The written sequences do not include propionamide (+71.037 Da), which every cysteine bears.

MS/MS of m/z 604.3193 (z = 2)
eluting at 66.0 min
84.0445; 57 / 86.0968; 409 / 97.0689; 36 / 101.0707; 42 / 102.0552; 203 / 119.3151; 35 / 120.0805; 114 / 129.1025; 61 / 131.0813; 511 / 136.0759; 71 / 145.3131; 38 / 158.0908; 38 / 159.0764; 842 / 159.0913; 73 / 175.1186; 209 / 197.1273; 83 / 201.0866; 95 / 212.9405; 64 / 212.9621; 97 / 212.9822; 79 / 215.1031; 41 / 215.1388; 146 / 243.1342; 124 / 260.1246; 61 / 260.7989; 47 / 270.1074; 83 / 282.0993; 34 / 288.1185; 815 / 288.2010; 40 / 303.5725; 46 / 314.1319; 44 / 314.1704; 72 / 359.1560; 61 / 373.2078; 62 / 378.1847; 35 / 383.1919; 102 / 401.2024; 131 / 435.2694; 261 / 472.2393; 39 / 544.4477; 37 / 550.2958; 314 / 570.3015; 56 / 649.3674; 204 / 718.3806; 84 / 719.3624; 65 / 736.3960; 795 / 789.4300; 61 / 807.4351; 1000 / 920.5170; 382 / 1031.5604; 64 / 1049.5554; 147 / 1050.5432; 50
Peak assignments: y1 175.1186, y2 288.2010, y3 435.2694, y4 550.2958, y5 649.3674, y6 736.3960, y7 807.4351, y8 920.5170, y9 1049.5554, b2 159.0764, b3 288.1185, b4 401.2024, b5 472.2393, y1-17 158.0908, y6-18 718.3806, y7-18 789.4300, y9-18 1031.5604, b3-18 270.1074, b4-18 383.1919, a2 131.0813, a3 260.1246, a4 373.2078, AE internal 201.0866, VD internal 215.1031, EL-28 internal 215.1388, EL internal 243.1342, AEL internal 314.1704, imm. E-18 84.0445, imm. L/I 86.0968, imm. E 102.0552, imm. F 120.0805
Best match: SAELASVDFLR
Estimated confidence: secure
Mass error: -0.3 ppm; Intensity explained: 87%; Cleavages seen: 9 of 10; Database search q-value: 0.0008; Neutral mass: 1206.624 Da; Peptide ends: one end was not made by the enzyme

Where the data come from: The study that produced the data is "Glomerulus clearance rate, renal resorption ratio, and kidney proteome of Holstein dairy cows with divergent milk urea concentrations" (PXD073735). The sample originates from Bos taurus. Sample conditions: strain: German Holstein; material: kidney cortex and medulla; medium: total mixed ration, 15% crude protein. The proteins underwent trypsin digestion. Acquired on Q Exactive HF.